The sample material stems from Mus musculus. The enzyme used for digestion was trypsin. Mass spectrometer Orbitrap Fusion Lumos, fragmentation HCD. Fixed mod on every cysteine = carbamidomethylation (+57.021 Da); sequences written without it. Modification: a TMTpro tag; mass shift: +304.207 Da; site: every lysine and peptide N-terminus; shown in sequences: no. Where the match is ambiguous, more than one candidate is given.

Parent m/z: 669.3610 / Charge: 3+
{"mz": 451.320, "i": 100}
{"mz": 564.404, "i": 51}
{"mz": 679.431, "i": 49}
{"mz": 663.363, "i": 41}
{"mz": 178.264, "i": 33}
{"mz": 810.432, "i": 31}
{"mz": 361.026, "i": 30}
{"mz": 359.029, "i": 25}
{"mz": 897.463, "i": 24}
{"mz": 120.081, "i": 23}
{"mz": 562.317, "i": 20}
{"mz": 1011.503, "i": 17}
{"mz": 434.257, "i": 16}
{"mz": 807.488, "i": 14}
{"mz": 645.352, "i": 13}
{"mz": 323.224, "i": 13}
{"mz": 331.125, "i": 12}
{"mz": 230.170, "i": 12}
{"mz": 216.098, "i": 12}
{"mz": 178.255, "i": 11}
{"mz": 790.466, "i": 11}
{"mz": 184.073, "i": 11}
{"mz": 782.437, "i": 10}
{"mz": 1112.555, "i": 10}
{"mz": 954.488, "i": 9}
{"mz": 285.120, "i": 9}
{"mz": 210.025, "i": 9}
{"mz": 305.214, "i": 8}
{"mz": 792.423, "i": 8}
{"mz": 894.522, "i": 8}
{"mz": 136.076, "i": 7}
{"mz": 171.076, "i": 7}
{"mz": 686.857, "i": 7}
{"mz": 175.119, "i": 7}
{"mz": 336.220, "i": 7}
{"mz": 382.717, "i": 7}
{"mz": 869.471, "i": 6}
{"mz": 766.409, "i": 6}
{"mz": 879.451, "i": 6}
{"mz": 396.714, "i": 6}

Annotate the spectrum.
451.320 (y1); 564.404 (y2); 679.431 (y3); 807.488 (y4); 894.522 (y5); 434.257 (b1); 562.317 (b2); 663.363 (b3); 810.432 (b4); 897.463 (b5); 954.488 (b6); 1011.503 (b7); 1112.555 (b8); 790.466 (y4-17); 645.352 (b3-18); 792.423 (b4-18); 879.451 (b5-18); 782.437 (a4); 869.471 (a5); 216.098 (int. SQ); 331.125 (int. SQD); 120.081 (imm(F)); 305.214 (intact tag)

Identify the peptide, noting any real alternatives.
EQTFSGGTSQDIK
Est. probability: 99%
Next best: none in contention